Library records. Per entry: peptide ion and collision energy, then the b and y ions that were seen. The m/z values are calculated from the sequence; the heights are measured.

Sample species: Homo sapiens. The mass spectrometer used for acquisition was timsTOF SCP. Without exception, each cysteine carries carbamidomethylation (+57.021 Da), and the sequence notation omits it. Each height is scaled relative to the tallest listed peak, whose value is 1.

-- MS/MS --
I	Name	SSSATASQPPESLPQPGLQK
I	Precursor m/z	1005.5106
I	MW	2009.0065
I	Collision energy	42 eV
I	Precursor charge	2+
#m/z (Th),Abundance,Ion
275.171,0.631,y(2)
434.188,0.662,b(5)
445.277,0.872,y(4)
505.225,0.338,b(6)
542.330,1.000,y(5)
592.257,0.759,b(7)
720.316,0.774,b(8)
767.441,0.489,y(7)
880.525,0.376,y(8)
1130.496,0.602,b(12)
1290.705,0.135,y(12)
1418.764,0.263,y(13)

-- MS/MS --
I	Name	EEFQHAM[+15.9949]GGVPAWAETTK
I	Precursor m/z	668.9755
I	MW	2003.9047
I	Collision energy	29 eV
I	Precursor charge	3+
#m/z (Th),Abundance,Ion
452.232,0.926,y(8) 2+
549.288,1.000,y(5)
728.819,0.719,b(13) 2+
735.367,0.091,y(6)
736.354,0.735,y(14) 2+
806.404,0.322,y(7)
889.351,0.620,b(7)
903.457,0.604,y(8)
1003.394,0.504,b(9)
1102.462,0.711,b(10)

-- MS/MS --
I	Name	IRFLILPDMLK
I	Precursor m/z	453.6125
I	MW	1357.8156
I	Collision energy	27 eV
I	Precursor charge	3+
#m/z (Th),Abundance,Ion
391.237,0.473,y(3)
417.261,1.000,b(3)
506.264,0.755,y(4)
530.345,0.978,b(4)
603.317,0.701,y(5)
643.429,0.516,b(5)
716.401,0.538,y(6)
756.513,0.299,b(6)
829.485,0.674,y(7)

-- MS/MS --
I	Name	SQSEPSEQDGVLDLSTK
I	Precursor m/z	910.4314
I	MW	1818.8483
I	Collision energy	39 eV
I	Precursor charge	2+
#m/z (Th),Abundance,Ion
303.130,0.935,b(3)
335.193,0.888,y(3)
432.173,0.841,b(4)
448.277,0.430,y(4)
563.304,1.000,y(5)
676.388,0.720,y(6)
745.300,0.776,b(7)
832.477,0.448,y(8)
873.358,0.691,b(8)
947.504,0.710,y(9)
1075.563,0.206,y(10)
1204.606,0.421,y(11)
1257.559,0.561,b(12)
1388.690,0.551,y(13)
1517.733,0.542,y(14)

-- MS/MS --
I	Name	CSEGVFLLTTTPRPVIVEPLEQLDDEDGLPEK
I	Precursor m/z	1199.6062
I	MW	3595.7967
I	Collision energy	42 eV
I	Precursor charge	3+
#m/z (Th),Abundance,Ion
373.208,0.869,y(3)
533.202,0.916,b(5)
658.341,0.393,y(6)
680.271,0.561,b(6)
793.355,0.467,b(7)
799.383,0.327,y(14) 2+
906.439,0.448,b(8)
1007.487,0.748,b(9)
1194.618,1.000,y(21) 2+

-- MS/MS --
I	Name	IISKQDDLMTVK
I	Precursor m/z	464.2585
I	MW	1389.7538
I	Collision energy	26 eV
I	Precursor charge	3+
#m/z (Th),Abundance,Ion
400.711,1.000,b(7) 2+
457.253,0.667,b(8) 2+
475.237,0.252,y(8) 2+
573.297,0.459,b(10) 2+
582.800,0.904,y(10) 2+
639.342,0.719,y(11) 2+
706.380,0.763,y(6)

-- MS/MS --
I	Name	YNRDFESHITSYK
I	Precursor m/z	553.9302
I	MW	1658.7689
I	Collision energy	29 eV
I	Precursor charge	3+
#m/z (Th),Abundance,Ion
310.176,0.322,y(2)
374.703,0.700,y(6) 2+
397.208,0.361,y(3)
413.180,0.889,b(6) 2+
418.219,0.361,y(7) 2+
434.215,0.164,b(3)
456.696,0.371,b(7) 2+
498.256,0.507,y(4)
525.225,1.000,b(8) 2+
549.242,0.175,b(4)
556.275,0.454,y(9) 2+
581.767,0.343,b(9) 2+
611.340,0.750,y(5)
613.788,0.389,y(10) 2+
632.291,0.361,b(10) 2+
675.807,0.447,b(11) 2+
691.839,0.179,y(11) 2+
696.310,0.311,b(5)
748.399,0.439,y(6)
748.860,0.264,y(12) 2+
825.353,0.303,b(6)
835.431,0.336,y(7)
912.385,0.714,b(7)
964.473,0.129,y(8)
1049.443,0.129,b(8)

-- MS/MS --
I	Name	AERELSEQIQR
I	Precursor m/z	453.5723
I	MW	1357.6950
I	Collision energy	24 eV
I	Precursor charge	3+
#m/z (Th),Abundance,Ion
303.178,0.419,y(2)
343.677,0.423,b(6) 2+
357.188,0.419,b(3)
416.262,0.972,y(3)
472.228,0.356,b(8) 2+
486.231,0.190,b(4)
544.320,0.729,y(4)
579.815,0.408,y(9) 2+
599.315,1.000,b(5)
644.336,0.285,y(10) 2+
673.363,0.282,y(5)
686.347,0.528,b(6)
760.395,0.447,y(6)
815.389,0.416,b(7)
873.479,0.081,y(7)
943.448,0.183,b(8)
1056.532,0.201,b(9)

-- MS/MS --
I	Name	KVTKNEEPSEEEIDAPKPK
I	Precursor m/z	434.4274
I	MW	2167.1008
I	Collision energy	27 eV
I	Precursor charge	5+
#m/z (Th),Abundance,Ion
244.166,0.581,y(2)
328.192,0.518,y(6) 2+
329.218,0.478,b(3)
372.261,0.581,y(3)
384.734,0.656,y(7) 2+
415.224,0.607,b(7) 2+
457.313,0.411,b(4)
463.751,0.473,b(8) 2+
469.313,0.794,y(4)
507.267,0.411,b(9) 2+
540.350,0.357,y(5)
571.788,0.478,b(10) 2+
578.298,0.558,y(10) 2+
655.377,0.384,y(6)
700.399,1.000,b(6)
768.461,0.375,y(7)
799.383,0.460,y(14) 2+
829.441,0.210,b(7)
897.504,0.080,y(8)
1013.526,0.085,b(9)